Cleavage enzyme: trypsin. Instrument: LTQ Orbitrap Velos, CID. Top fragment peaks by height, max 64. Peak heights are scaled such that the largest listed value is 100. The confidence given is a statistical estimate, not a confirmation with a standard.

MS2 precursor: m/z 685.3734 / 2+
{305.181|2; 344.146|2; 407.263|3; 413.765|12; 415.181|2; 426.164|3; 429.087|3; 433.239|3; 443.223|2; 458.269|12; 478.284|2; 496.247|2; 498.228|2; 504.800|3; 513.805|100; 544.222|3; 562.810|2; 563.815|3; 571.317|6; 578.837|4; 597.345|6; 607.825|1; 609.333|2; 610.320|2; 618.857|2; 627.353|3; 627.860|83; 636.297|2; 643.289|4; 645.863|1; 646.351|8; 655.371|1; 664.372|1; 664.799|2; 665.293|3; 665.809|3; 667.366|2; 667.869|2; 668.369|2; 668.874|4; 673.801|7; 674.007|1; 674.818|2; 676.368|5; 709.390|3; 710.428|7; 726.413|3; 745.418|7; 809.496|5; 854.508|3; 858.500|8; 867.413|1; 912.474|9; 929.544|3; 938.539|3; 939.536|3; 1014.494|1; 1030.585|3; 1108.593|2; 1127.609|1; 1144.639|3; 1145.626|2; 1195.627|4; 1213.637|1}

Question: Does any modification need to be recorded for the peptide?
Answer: The answer is yes: deamidation on N1.

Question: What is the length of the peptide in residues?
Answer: 12 residues in total.

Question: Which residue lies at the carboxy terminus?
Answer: Arginine (R).

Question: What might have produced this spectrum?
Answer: {"N(deam)LDAEVIRPVSR": 0.99}

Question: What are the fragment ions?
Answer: 344.146 b3, 413.765 y7^2, 415.181 b4, 458.269 y4, 478.284 y8^2, 504.800 y9-H2O^2, 513.805 y9^2, 544.222 b5, 562.810 y10-NH3^2, 571.317 y10^2, 597.345 y5-NH3, 618.857 y11-H2O^2, 627.860 y11^2, 643.289 b6, 676.368 p-H2O^2, 710.428 y6-NH3, 809.496 y7-NH3, 912.474 b8, 938.539 y8-NH3, 939.536 y8-NH3+i, 1108.593 b10, 1195.627 b11

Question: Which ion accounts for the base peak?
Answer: Ion y9^2 is the peak at m/z 513.805: the last 9 residues (AEVIRPVSR), charge 2+.

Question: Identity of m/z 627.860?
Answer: m/z 627.860 represents y11^2, namely the last 11 residues (LDAEVIRPVSR), charge 2+.